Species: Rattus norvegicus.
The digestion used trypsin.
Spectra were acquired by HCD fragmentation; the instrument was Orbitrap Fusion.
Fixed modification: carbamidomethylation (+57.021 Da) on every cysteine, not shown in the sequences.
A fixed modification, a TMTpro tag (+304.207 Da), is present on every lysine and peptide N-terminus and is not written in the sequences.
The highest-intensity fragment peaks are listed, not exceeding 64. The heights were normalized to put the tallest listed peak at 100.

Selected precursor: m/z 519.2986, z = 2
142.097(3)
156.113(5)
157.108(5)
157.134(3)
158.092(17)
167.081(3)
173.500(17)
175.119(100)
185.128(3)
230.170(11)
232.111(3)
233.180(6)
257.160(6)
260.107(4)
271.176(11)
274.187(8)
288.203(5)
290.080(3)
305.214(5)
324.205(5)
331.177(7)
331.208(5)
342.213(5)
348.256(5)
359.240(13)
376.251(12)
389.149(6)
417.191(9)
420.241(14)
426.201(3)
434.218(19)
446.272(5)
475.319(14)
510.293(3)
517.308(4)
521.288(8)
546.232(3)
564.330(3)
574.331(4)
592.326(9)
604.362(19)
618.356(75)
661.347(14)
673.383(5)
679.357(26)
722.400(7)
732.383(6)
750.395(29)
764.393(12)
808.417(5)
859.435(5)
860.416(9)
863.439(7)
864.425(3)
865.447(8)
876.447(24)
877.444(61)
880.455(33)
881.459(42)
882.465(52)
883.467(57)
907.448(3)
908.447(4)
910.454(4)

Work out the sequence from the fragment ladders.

The precursor's neutral mass is 1036.583 Da, given m/z 519.2986 and charge 2+.

The y ladder begins at 19.018 (water plus a proton) and is read from the C-terminus:
y1 175.119: +156.101 = R
y2 288.203: +113.084 = L/I
y3 359.240: +71.037 = A
y4 446.272: +87.032 = S
y5 517.308: +71.036 = A
y6 618.356: +101.048 = T
Interval from the last y ion to the full peptide (MH+): 419.23 = D with the terminal +304.21

b ladder as read from the N-terminus, with a proton (1.007) as the base:
b1 420.241: +419.234 = D with the terminal +304.21
b2 521.288: +101.047 = T
b3 592.326: +71.038 = A
b4 679.357: +87.031 = S
b5 750.395: +71.038 = A
MH+ less water exceeds the last b ion by 269.18, corresponding to tentatively L/I + R, order unknown

The peptide in the match is DTASALR, at 1036.584 Da by calculation. The ladders do not distinguish L from I.

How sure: high
Explained peaks: 175.119 [y1] | 288.203 [y2] | 359.240 [y3] | 446.272 [y4] | 517.308 [y5] | 618.356 [y6] | 420.241 [b1] | 521.288 [b2] | 592.326 [b3] | 679.357 [b4] | 750.395 [b5] | 157.108 [y1-H2O] | 158.092 [y1-NH3] | 271.176 [y2-NH3] | 342.213 [y3-NH3] | 661.347 [b4-H2O] | 732.383 [b5-H2O] | 564.330 [a3] | 722.400 [a5] | 510.293 [precursor-H2O++] | 305.214 [intact tag]